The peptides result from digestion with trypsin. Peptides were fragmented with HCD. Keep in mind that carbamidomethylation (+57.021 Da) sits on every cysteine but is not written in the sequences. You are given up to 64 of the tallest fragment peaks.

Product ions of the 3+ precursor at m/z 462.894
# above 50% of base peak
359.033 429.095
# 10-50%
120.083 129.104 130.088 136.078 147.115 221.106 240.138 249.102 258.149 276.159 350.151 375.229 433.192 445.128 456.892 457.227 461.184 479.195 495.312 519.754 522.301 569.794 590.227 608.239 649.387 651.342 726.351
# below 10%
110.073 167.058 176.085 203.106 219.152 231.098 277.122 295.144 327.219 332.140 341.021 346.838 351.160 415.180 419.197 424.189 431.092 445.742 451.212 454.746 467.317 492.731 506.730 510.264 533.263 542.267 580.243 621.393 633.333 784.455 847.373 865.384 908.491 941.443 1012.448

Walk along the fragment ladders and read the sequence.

The precursor sits at m/z 462.894 with charge 3+, so the neutral mass is 1385.660 Da.

Reading the y ions from the C-terminus, with water plus a proton (19.018) as the start:
y1 147.115: +128.097 = K
y2 276.159: +129.044 = E
y3 375.229: +99.070 = V
y4 522.301: +147.072 = F
y5 651.342: +129.041 = E
y7 908.491: +257.149 = a gap, perhaps E + K, or R + T
MH+ minus the last y ion: 478.18 = unidentified residues

b-ion ladder, read starting at the N-terminus, from a single proton (1.007):
b2 249.102: +248.095 = a gap, perhaps M(+15.99) + T
b3 350.151: +101.049 = T
b4 479.195: +129.044 = E
b5 608.239: +129.044 = E
b7 865.384: +257.145 = a gap, perhaps E + K, or R + T
b8 1012.448: +147.064 = F
From the final b ion to the whole peptide (MH+ minus water): 356.21 = unidentified residues

Between the cleavages of b 608.239 and y 651.342, by the precursor mass: 128.09 = K

That gives {248.095}TEEKEFVEK; these steps do not settle the rest.

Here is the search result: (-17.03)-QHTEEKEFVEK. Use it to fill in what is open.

248.095: (-17.03)-QH, 248.091 by calculation
The whole peptide comes to 1385.646 Da, against 1385.660 measured.

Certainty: near certain, 99%
Peak assignments: y1-H2O (129.104); b2 (249.102); a2 (221.106); b3 (350.151); y1 (147.115); y4 (522.301); y1-NH3 (130.088); y2-H2O (258.149); y5 (651.342); precursor-H2O+++ M+1 (457.227); precursor-H2O+++ (456.892); y2 (276.159); b5 (608.239); y9++ (569.794); b4 (479.195); b7++ (433.192); b4-H2O (461.184); F immonium (120.083); b5-H2O (590.227); y3 (375.229); y7-H2O++ (445.742); b7-H2O++ (424.189); y8-H2O++ (510.264); H immonium (110.073); y5-H2O (633.333); b3-H2O (332.140); b8++ (506.730); b7 (865.384); b8 (1012.448); b4-H2O++ (231.098); y7 (908.491); b7-H2O (847.373); a5 (580.243); internal EF (277.122); y7++ (454.746)